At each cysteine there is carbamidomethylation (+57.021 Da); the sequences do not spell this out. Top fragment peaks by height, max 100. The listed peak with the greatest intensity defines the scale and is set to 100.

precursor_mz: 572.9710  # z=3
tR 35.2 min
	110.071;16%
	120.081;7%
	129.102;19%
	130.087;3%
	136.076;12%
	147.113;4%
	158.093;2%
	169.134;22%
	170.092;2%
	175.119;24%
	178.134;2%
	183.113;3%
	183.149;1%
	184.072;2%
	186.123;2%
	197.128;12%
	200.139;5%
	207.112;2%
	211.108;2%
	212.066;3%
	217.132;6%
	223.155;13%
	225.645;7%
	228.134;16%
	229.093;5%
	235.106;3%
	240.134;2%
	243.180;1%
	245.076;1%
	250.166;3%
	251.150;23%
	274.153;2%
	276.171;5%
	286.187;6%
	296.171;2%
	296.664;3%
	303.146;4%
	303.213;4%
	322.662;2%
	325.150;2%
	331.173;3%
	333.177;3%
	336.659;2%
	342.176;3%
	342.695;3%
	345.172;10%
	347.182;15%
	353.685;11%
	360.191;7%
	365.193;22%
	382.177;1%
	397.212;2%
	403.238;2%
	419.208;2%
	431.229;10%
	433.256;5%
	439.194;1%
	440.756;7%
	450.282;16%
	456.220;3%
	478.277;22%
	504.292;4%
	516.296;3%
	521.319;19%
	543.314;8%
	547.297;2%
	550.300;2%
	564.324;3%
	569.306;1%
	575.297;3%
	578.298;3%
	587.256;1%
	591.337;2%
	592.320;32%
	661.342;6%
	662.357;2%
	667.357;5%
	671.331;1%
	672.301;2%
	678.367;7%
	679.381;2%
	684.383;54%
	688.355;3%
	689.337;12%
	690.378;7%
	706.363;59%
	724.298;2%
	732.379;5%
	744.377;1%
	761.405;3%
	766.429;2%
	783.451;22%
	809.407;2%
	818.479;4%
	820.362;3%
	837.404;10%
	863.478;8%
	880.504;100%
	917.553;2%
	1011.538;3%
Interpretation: HLNINNMPVYAFKR
How sure: high
Mods: none
Mass error: -1.1 ppm
Explained intensity: 84%
Bond coverage: 12 of 13
Neutral mass: 1715.891 Da
Explained peaks: immonium H at 110.07; immonium F at 120.08; immonium Y at 136.08; y1-NH3 at 158.09; PV-CO internal at 169.13; y1 at 175.12; PV internal at 197.13; LN-CO internal at 200.14; YA-CO internal at 207.11; y3-NH3++ at 217.13; a2 at 223.16; y3++ at 225.65; LN internal at 228.13; NN internal at 229.09; YA internal at 235.11; b2 at 251.15; FK internal at 276.17; y2-NH3 at 286.19; b5++ at 296.66; y2 at 303.21; NIN internal at 342.18; y5++ at 342.70; b6-NH3++ at 345.17; b3-H2O at 347.18; b6++ at 353.69; PVY internal at 360.19; b3 at 365.19; YAF internal at 382.18; b7++ at 419.21; PVYA internal at 431.23; y3-NH3 at 433.26; y7++ at 440.76; y3 at 450.28; NINN internal at 456.22; b4 at 478.28; y4-NH3 at 504.29; y4 at 521.32; a5 at 564.32; b5-NH3 at 575.30; PVYAF internal at 578.30; b5 at 592.32; y5-NH3 at 667.36; a6 at 678.37; y5 at 684.38; b6-H2O at 688.36; b6-NH3 at 689.34; b6 at 706.36; y6-NH3 at 766.43; y6 at 783.45; a7 at 809.41; b7 at 837.40; y7-NH3 at 863.48; y7 at 880.50; y8 at 1011.54

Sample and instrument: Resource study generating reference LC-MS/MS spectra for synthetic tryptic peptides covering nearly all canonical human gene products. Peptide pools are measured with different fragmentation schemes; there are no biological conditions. The sample: run type: standard. Fragmentation by HCD. The peptides are synthetic standards.